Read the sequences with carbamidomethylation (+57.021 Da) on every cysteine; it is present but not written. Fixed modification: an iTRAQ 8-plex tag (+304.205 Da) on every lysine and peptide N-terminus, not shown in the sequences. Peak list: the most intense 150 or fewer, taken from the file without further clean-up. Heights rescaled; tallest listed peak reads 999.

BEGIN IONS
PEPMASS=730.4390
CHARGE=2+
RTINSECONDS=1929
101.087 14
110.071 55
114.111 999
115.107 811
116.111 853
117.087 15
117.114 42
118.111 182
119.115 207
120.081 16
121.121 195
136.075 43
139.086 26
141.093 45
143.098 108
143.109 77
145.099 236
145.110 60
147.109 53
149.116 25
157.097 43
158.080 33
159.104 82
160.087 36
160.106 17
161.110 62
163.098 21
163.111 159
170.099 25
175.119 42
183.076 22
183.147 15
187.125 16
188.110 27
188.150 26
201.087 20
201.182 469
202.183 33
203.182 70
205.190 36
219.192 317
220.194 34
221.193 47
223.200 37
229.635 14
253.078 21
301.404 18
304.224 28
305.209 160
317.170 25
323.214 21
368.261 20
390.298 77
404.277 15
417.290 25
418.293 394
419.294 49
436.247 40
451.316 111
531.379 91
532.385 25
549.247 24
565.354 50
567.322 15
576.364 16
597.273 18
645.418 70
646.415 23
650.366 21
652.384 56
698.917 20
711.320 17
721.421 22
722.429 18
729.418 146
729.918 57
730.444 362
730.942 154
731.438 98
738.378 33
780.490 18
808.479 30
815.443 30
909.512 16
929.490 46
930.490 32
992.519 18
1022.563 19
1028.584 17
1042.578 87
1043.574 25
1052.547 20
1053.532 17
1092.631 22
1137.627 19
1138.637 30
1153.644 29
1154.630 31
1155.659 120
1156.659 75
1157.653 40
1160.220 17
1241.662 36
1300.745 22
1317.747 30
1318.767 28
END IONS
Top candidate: IINYSNK
Est. probability: 99%
Mods: only the fixed ones
Formula: C52[13C]14H110N16[15N]2O18
Theoretical neutral mass: 1458.8656 Da
Source protein: Calnexin (C7M84_003679, A0A423UBJ2)
Residues: 469-475
Species: Penaeus vannamei
Observed mass: 1458.863 Da
Peak annotations: 114.111 is tag reporter, 115.107 is tag reporter, 116.111 is tag reporter, 117.114 is tag reporter, 118.111 is tag reporter, 119.115 is tag reporter, 121.121 is tag reporter, 136.075 is immonium Y, 305.209 is cleaved tag, 390.298 is a(1), 418.293 is b(1), 419.294 is b(1) 13C, 451.316 is y(1), 531.379 is b(2), 532.385 is b(2) 13C, 565.354 is y(2), 645.418 is b(3), 652.384 is y(3), 721.421 is parent-H2O++, 780.490 is a(4), 808.479 is b(4), 815.443 is y(4), 929.490 is y(5), 930.490 is y(5) 13C, 992.519 is b(6)-NH3, 1042.578 is y(6), 1043.574 is y(6) 13C

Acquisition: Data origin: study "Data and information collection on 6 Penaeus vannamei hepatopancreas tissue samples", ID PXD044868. Biological source: Penaeus vannamei. The sample: material: hepatopancreas; treatment: white spot syndrome virus infection; time: 12 h post infection. The peptides come from proteins digested with trypsin. The mass spectrometer used for acquisition was Q Exactive HF.